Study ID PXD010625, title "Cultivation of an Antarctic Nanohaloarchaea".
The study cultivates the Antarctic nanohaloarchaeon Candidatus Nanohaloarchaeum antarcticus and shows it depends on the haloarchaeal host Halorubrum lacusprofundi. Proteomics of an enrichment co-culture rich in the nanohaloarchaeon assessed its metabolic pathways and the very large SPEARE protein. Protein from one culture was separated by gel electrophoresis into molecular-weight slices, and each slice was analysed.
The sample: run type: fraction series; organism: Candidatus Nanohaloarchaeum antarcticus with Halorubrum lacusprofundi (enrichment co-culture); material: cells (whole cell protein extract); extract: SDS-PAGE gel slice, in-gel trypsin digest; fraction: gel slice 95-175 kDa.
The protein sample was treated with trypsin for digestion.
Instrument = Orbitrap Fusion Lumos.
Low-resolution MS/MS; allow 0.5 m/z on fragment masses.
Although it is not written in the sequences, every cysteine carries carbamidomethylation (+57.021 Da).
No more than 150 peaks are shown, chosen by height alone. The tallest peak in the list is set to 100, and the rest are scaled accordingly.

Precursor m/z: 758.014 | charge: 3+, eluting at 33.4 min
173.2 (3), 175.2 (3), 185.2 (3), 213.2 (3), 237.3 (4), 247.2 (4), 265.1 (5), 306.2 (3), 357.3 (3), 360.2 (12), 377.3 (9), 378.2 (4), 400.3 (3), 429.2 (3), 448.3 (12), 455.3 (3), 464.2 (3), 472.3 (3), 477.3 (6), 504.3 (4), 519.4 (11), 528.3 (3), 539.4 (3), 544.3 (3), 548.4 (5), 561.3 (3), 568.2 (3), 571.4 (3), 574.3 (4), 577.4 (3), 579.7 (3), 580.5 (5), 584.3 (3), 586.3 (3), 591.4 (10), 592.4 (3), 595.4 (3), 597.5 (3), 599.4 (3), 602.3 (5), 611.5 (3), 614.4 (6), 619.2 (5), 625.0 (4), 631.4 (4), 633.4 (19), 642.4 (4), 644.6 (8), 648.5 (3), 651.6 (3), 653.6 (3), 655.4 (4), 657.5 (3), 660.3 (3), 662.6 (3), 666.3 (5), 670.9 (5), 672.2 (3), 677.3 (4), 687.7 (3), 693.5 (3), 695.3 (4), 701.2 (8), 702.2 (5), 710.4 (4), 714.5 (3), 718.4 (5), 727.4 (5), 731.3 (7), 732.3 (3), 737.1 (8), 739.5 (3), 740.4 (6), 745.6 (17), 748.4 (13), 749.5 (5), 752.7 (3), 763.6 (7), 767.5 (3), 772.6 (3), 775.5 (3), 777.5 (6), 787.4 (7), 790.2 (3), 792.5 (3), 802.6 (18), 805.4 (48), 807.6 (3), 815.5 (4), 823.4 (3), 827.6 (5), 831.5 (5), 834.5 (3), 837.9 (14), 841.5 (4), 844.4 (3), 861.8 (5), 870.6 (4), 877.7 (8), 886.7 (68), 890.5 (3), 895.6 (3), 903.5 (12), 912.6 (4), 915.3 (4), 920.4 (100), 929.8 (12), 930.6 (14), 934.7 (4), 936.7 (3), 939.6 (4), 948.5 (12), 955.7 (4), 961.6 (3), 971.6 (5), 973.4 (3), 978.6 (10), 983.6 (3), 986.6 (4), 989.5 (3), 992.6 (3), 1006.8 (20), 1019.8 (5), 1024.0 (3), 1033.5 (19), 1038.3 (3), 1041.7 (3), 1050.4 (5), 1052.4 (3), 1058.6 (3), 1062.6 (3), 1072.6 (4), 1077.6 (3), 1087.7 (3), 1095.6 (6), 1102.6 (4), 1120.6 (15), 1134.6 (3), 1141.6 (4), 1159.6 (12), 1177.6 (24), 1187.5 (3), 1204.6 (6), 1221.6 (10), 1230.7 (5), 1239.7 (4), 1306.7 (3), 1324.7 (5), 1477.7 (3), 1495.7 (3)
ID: YTLVDGQGNFGSIDGDNAAAMR 99%
Mods: none | Chemical formula: C95H146N28O35S | Share of listed intensity explained: 39% | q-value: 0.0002 | Residues the ladder does not order: Y1-T2, L3-V4, D5-Q7
Annotated peaks: 175.2 y1 | 265.1 b2 | 306.2 y2 | 360.2 b3-18 or y3-17 | 377.3 y3 | 448.3 y4 | 477.3 b4 | 519.4 y5 | 631.4 b6-18 | 633.4 y6 | 748.4 y7 | 749.5 y7 iso1 | 777.5 b7 | 787.4 y8-18 | 805.4 y8 | 834.5 b8 | 903.5 y9-17 | 920.4 y9 | 948.5 b9 or b19^2+ | 1033.5 y10 | 1077.6 b10-18 | 1095.6 b10 | 1120.6 y11 | 1159.6 y12-18 | 1177.6 y12 | 1221.6 b12-18 | 1239.7 b12 | 1324.7 y13 | 1495.7 y15